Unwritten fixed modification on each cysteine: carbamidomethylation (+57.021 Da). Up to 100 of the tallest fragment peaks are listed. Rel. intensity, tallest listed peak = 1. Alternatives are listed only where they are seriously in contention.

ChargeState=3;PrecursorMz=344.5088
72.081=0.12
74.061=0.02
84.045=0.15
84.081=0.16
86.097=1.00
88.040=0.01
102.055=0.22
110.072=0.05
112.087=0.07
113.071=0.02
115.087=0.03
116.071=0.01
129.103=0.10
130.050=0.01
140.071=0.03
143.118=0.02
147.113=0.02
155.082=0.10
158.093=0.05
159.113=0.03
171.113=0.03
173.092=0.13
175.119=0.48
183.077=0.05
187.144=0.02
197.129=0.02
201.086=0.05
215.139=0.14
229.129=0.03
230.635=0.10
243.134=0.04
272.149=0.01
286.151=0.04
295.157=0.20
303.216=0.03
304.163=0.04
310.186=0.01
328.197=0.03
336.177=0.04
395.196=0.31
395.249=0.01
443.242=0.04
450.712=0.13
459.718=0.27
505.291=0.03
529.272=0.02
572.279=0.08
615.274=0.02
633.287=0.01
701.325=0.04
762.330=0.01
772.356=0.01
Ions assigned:
| m/z | ion |
|---|---|
| 84.045 | E-H2O immonium |
| 86.097 | L/I immonium |
| 102.055 | E immonium |
| 112.087 | R-NH3 immonium |
| 158.093 | y1-NH3 |
| 173.092 | internal EA-CO |
| 175.119 | y1 |
| 183.077 | internal EA-H2O |
| 201.086 | internal EA |
| 215.139 | a2 |
| 230.635 | y3++ |
| 243.134 | b2 |
| 286.151 | y2-H2O |
| 295.157 | y4++ |
| 304.163 | y2 |
| 395.196 | y6++ |
| 443.242 | y3-NH3 |
| 450.712 | y7-H2O++ |
| 459.718 | y7++ |
| 572.279 | y4-NH3 |
| 701.325 | y5-NH3 |
| 772.356 | y6-NH3 |
Suggested sequence: LEAEERER (very strong, 99%)
Modified residues: none | Molecular formula: C41H70N14O17 | Precursor error: +0.2 ppm | Explained intensity: 78% | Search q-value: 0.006 | Protein's organism: Homo sapiens | Order not shown by the fragments: A3-E4

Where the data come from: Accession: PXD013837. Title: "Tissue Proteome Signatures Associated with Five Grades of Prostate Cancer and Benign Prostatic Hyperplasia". Derived from Homo sapiens. Sample details: material: prostate tissue; clinical group: benign prostatic hyperplasia. The protease used was trypsin. Spectra from Q Exactive, fragmentation method HCD.